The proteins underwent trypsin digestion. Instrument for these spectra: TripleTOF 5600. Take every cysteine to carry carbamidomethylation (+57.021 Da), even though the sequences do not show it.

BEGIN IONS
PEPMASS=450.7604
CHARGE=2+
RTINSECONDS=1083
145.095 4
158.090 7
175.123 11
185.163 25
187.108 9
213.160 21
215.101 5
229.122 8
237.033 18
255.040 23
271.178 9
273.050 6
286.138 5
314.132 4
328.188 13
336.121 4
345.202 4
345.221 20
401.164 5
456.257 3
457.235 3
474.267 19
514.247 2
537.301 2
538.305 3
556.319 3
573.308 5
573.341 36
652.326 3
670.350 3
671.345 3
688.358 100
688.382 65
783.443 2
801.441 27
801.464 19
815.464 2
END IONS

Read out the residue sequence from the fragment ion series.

Since the precursor at m/z 450.7604 has charge 2+, its neutral mass is 899.506 Da.

Here is the y series, read from the C-terminus and starting from water plus a proton (19.018):
y ion 345.221: +326.203 = residues left unassigned
y ion 474.267: +129.046 = E
y ion 573.341: +99.074 = V
y ion 688.358: +115.017 = D
y ion 801.441: +113.083 = L/I
Last y ion to whole peptide (MH+): 99.07 = V

Here is the b series, read from the N-terminus and starting from a proton (1.007):
b2 213.160: +212.153 = possibly L/I + V (order not shown)
b3 328.188: +115.028 = D

So far the sequence reads VLDVE[gap 326.203], with masses in place of the unread parts. Any L could be I.

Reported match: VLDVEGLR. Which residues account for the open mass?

The gap of 326.203 is GLR, calculated 326.207.
Its calculated mass is 899.508 Da, and the precursor gives 899.506.

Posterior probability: 0.99
Assigned peaks: 688.358 is y6; 573.341 is y5; 801.441 is y7; 185.163 is a2; 213.160 is b2; 345.221 is y3; 474.267 is y4; 328.188 is b3; 187.108 is internal DV-CO; 271.178 is y2-NH3; 229.122 is y4-NH3++; 158.090 is y1-NH3; 215.101 is internal DV; 286.138 is internal VEG; 401.164 is internal DVEG; 556.319 is y5-NH3; 670.350 is y6-H2O; 456.257 is y4-H2O; 457.235 is y4-NH3; 671.345 is y6-NH3; 783.443 is y7-H2O